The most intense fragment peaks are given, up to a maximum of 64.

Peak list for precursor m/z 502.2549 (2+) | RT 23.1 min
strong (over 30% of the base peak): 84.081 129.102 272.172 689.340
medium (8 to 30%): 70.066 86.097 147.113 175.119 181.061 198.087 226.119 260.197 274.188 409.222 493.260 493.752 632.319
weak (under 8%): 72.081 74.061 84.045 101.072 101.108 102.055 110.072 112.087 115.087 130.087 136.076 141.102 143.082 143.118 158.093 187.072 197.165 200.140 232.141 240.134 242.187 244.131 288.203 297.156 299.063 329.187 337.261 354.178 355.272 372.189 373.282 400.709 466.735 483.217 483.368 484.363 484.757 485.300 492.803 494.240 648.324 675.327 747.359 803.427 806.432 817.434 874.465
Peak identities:
* 175.119 = y1
* 274.188 = y2
* 632.319 = y5
* 689.340 = y6
* 817.434 = y7
* 409.222 = y7^2
* 466.735 = y8^2
* 187.072 = b2
* 372.189 = b4
* 158.093 = y1-NH3
* 400.709 = y7-NH3^2
* 297.156 = b3-H2O
* 354.178 = b4-H2O
* 226.119 = b5-H2O^2
* 70.066 = imm. P
* 72.081 = imm. V
* 84.081 = imm. K-NH3
* 101.108 = imm. K
* 112.087 = imm. R-NH3
Proposed sequence: ADKGPSC[+71.0371]VR [70%]

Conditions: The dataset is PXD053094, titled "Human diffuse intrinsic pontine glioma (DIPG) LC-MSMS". The specimen is from Homo sapiens. The sample: material: anti-Flag immunoprecipitate from whole-cell lysate; extract: Flag affinity pull-down, SDS-PAGE gel bands. Peptides were generated by digestion with trypsin. Instrument and fragmentation method: Q Exactive HF, HCD.